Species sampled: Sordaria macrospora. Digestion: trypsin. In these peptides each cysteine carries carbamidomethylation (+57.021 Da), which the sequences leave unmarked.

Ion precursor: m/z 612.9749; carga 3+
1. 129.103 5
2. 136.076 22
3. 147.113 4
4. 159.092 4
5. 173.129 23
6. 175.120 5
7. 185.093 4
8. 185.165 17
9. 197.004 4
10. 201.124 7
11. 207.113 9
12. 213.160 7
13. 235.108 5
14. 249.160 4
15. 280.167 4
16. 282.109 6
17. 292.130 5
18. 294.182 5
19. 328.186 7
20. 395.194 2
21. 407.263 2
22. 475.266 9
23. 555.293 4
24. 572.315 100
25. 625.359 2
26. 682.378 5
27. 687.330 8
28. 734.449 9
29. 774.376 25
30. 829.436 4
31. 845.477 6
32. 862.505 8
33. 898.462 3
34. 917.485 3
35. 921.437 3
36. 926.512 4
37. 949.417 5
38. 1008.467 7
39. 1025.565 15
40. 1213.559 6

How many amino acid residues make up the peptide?
17 residues.

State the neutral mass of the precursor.
Computed: 1835.903 Da. Method: (m/z − 1.00728) × 3.

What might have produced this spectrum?
LVDPSLGFSFSDPSNVR
Confidence: high

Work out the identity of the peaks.
173.129 → internal SL-CO
175.120 → y1+
185.093 → internal PS
185.165 → a2+
201.124 → internal SL
207.113 → internal FS-CO
213.160 → b2+
235.108 → internal FS
292.130 → internal GFS
328.186 → b3+
475.266 → y4+
555.293 → y5-NH3+
572.315 → y5+
625.359 → b6+
682.378 → b7+
687.330 → y6+
774.376 → y7+
829.436 → b8+
898.462 → b9-H2O+
921.437 → y8+
1008.467 → y9+

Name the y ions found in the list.
y1, y4, y5, y6, y7, y8 and y9.

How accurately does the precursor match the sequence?
The error is -1.4 ppm, given a calculated m/z of 612.9757.